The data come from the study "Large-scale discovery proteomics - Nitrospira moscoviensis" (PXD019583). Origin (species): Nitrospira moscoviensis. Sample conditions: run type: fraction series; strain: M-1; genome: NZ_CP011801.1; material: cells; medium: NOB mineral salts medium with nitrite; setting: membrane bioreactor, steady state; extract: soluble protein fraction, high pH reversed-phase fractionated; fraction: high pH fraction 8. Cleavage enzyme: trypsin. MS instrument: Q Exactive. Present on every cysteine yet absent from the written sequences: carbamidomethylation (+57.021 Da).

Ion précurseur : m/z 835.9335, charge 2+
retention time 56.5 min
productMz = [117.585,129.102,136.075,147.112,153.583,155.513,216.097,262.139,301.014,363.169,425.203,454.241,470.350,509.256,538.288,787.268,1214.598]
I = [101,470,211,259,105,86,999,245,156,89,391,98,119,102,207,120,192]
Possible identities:
1. TNIKSEDVFVIYDK | 90%
Modified residues: none
Theoretical neutral mass: 1669.8563 Da
Precursor error: -2.3 ppm
Intensity explained: 78%
Cleavages seen: 6 of 13
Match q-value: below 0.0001
Protein's organism: Nitrospira moscoviensis
Order not fixed by the main ion series: T1-N2, I3-K4, S5-V10
Annotation: y1 at 147.11, y2 at 262.14, y3 at 425.20, y4 at 538.29, y10 at 1214.60, b2 at 216.10, y1-18 at 129.10, b9-17^2+ at 509.26, immonium Y at 136.08